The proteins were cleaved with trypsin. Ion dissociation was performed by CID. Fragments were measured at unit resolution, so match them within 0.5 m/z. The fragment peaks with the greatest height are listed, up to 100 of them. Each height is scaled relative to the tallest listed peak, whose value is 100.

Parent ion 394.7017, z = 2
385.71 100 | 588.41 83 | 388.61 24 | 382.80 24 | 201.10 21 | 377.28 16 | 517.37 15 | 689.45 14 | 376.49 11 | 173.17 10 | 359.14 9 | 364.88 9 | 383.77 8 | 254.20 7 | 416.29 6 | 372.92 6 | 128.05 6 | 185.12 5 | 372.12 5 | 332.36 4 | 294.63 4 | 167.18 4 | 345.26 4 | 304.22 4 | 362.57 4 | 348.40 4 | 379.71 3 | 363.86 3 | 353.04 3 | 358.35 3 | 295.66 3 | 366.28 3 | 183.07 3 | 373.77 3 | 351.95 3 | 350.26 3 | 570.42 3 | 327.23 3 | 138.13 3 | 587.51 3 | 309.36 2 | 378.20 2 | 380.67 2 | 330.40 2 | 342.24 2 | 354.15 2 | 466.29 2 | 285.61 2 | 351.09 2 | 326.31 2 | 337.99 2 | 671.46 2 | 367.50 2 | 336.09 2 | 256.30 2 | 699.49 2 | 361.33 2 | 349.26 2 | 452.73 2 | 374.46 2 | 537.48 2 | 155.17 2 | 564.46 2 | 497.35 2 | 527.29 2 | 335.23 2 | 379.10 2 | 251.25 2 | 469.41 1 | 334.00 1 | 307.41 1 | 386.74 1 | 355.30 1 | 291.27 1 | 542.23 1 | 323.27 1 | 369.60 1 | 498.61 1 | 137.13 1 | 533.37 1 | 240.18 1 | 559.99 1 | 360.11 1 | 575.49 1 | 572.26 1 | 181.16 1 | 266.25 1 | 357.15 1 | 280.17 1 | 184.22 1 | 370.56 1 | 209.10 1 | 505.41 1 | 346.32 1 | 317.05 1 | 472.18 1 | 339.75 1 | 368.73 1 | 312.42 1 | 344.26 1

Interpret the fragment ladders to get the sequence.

Charge 2+ and m/z 394.7017 put the neutral mass of the precursor at 787.389 Da.

In the y series, reading runs from the C-terminus and begins at water plus a proton (19.018):
y? 185.12: +166.10 = a gap, left open
y? 416.29: +231.17 = perhaps A + C(+57.02) (order unknown)
y? 517.37: +101.08 = T
y? 588.41: +71.04 = A
y? 689.45: +101.04 = T
Last y -> MH+ (whole peptide): 98.95 = V

That gives VTAT{231.17}{166.10}; these steps do not settle the rest.

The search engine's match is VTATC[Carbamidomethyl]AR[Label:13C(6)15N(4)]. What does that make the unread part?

The gap of 231.17 is C[Carbamidomethyl]A, calculated 231.068.
The gap of 166.10 is R[Label:13C(6)15N(4)], calculated 166.109.
The peptide's calculated mass is 787.389 Da.

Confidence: 0.99
Assignments: parent-H2O++ 385.71 | y5 588.41 | b2 201.10 | y4 517.37 | y6 689.45 | a2 173.17 | b3-H2O 254.20 | y3 416.29 | y1 185.12 | y1-H2O 167.18 | y5-H2O 570.42 | y6-H2O 671.46